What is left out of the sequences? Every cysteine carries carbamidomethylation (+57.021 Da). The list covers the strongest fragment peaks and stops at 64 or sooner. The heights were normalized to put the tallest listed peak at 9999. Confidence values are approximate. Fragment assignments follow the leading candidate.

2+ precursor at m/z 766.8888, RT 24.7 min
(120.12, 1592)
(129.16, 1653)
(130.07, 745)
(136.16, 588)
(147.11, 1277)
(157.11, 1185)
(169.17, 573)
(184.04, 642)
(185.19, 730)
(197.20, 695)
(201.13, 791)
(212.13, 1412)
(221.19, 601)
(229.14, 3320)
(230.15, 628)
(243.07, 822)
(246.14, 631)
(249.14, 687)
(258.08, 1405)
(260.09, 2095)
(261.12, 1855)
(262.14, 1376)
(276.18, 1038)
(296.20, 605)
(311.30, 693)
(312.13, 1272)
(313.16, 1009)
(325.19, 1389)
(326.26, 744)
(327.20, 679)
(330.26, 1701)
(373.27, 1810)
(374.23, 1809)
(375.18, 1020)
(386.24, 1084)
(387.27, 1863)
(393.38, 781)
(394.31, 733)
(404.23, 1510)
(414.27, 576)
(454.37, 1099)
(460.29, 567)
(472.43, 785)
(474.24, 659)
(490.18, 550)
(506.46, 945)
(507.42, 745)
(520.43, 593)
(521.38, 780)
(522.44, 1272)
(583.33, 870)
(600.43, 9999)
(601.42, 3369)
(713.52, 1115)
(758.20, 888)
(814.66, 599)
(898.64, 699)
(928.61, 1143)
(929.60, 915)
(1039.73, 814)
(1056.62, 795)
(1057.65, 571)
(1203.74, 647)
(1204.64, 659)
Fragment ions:
- imm. F, 120.12
- y1-H2O+, 129.16
- y1+, 147.11
- a2+, 201.13
- b2-NH3+, 212.13
- b2+, 229.14
- y2+, 276.18
- b3-H2O+, 312.13
- b3+, 330.26
- y3-H2O+, 386.24
- y3-NH3+, 387.27
- y3+, 404.23
- b4-NH3+, 460.29
- y5-NH3+, 583.33
- y5+, 600.43
- y5+ iso1, 601.42
- y6+, 713.52
- prec-H2O++, 758.20
- y7+, 814.66
- y8+, 928.61
- y9+, 1056.62
- y9+ iso1, 1057.65
- y10+, 1203.74
First choice: NNTFQNTIPVQEK
Conf.: 0.99
Elemental formula: C66H105N19O23
Calculated mass: 1531.7631 Da
Bond coverage: 10 of 12
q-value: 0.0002
Source protein: Flagellar M-ring protein (fliF, P57175)
Position in protein: 479-491

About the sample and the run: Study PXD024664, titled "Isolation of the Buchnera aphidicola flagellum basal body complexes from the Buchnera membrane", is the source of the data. Taxon: Buchnera aphidicola str. APS (Acyrthosiphon pisum). Buchnera cells isolated from pea aphids, lysed (lysozyme, EDTA, Triton, DNase), pH 10, 5000g spins, 30,000g pellet in TET buffer; SDS-PAGE bands excised; C18 nanoLC-MS/MS on Orbitrap Fusion, HCD; SEQUEST/Proteome Discoverer. Experimental condition: strain: APS (symbiont of Acyrthosiphon pisum); material: Buchnera cells isolated from pea aphids; host: Acyrthosiphon pisum line LSR1, 4th instar. Protease used: trypsin. MS instrument: Orbitrap Fusion. Expect fragment mass errors of up to 0.5 m/z.